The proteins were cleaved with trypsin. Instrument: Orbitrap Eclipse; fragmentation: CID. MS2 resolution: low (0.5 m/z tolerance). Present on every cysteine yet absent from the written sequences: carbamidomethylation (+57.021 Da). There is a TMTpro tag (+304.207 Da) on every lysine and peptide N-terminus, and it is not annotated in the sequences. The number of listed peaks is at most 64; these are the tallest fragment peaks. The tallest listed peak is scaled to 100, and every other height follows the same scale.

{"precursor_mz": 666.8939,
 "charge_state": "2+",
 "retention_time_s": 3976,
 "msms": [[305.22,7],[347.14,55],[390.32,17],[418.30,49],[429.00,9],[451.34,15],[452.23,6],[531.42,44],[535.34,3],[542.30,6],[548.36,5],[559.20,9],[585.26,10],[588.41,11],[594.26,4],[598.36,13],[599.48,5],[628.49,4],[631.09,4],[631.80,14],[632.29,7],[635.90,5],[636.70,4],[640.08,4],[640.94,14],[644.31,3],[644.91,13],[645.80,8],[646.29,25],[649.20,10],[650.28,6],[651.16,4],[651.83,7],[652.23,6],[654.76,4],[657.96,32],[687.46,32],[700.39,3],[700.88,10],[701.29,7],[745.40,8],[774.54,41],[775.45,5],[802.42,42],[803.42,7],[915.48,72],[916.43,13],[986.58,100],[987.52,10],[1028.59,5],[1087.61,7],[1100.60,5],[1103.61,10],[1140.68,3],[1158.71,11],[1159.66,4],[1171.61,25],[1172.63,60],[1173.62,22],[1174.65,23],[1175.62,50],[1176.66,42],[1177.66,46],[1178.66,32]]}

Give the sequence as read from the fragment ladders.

The precursor at m/z 666.8939 with charge 2+ has a neutral mass of 1331.773 Da.

y ladder as read from the C-terminus, with water plus a proton (19.018) as the base:
y ion 347.14: +328.12 = an unresolved gap
y ion 559.20: +212.06 = a gap (could be D + P, or L/I + V, in either order)
y ion 646.29: +87.09 = S
y ion 745.40: +99.11 = V
y ion 802.42: +57.02 = G
y ion 915.48: +113.06 = L/I
The last y ion falls 417.30 short of MH+, which corresponds to L/I with the terminal +304.21

b series read N-terminus first; origin at a proton (1.007):
b1 418.30: +417.29 = L/I with the terminal +304.21
b2 531.42: +113.12 = L/I
b3 588.41: +56.99 = G
b4 687.46: +99.05 = V
b5 774.54: +87.08 = S
b7 986.58: +212.04 = a gap (could be D + P, or L/I + V, in either order)
b8 1087.61: +101.03 = T
b9 1158.71: +71.10 = A
From: last b ion; to: whole peptide (MH+ - H2O); difference: 156.06 = R

Partial sequence: LLGVS[212.04 Da]TAR. L is written for L/I.

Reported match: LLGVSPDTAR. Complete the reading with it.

212.04: PD, 212.080 by calculation
Its calculated mass is 1331.773 Da, and the precursor gives 1331.773.

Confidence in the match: near certain
Labelled peaks: 347.14 [y3]; 559.20 [y5]; 646.29 [y6]; 745.40 [y7]; 802.42 [y8]; 915.48 [y9]; 418.30 [b1]; 531.42 [b2]; 588.41 [b3]; 687.46 [b4]; 774.54 [b5]; 986.58 [b7]; 1087.61 [b8]; 1158.71 [b9]; 542.30 [y5-NH3]; 1140.68 [b9-H2O]; 390.32 [a1]; 657.96 [p-H2O(2+)]; 775.45 [b5 isotope]; 803.42 [y8 isotope]; 916.43 [y9 isotope]; 987.52 [b7 isotope]; 1159.66 [b9 isotope]